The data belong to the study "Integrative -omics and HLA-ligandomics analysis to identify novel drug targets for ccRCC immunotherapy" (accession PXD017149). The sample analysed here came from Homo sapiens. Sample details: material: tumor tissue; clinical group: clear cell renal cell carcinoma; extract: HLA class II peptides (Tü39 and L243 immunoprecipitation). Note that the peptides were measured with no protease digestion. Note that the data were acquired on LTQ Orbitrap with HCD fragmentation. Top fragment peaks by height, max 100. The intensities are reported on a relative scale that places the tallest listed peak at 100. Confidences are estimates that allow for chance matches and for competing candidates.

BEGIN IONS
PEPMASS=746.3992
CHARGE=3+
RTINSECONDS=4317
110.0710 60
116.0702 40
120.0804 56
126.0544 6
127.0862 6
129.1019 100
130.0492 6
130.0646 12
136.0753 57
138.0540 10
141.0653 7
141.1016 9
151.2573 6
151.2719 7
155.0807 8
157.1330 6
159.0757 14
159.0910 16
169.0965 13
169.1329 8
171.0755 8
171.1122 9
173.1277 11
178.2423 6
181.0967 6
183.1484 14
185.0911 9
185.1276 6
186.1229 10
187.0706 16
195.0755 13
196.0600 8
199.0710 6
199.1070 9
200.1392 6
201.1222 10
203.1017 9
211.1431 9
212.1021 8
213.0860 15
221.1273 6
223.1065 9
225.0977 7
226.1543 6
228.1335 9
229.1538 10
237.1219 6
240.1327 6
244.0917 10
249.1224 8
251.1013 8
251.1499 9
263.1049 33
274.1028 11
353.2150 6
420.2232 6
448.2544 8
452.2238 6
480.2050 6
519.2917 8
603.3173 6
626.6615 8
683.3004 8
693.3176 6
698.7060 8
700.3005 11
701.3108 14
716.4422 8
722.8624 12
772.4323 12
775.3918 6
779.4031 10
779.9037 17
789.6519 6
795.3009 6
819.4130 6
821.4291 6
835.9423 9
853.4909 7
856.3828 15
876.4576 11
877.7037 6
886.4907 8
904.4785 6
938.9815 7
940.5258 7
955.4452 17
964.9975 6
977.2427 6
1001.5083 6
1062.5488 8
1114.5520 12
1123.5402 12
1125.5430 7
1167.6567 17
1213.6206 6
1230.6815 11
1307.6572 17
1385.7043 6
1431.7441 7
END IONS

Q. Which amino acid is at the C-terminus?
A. Proline [P].

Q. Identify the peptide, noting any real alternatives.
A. GESYAGKYVPAIAHLIHSLNP
Confidence: 0.99

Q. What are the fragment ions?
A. Imm-H at 110.0710; y_1 at 116.0702; Imm-Y at 136.0753; a_2 at 159.0757; b_2 at 187.0706; y_2-H2O at 212.1021; y_2-NH3 at 213.0860; b_3 at 274.1028; int PAIA at 353.2150; int YAGK at 420.2232; int GKYV at 448.2544; int HSLN at 452.2238; b_7 at 693.3176; b_14 2+ at 722.8624; b_15 2+ at 779.4031; b_15 2+ M+1 at 779.9037; b_16 2+ at 835.9423; b_8 at 856.3828; b_17 2+ at 904.4785; b_18-H2O 2+ at 938.9815; b_9 at 955.4452; b_11 at 1123.5402; y_11-H2O at 1167.6567; b_13 at 1307.6572

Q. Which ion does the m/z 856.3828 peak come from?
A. At m/z 856.3828 the ion is b_8, which denotes the first 8 residues (GESYAGKY), charge 1+.

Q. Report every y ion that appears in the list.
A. y1.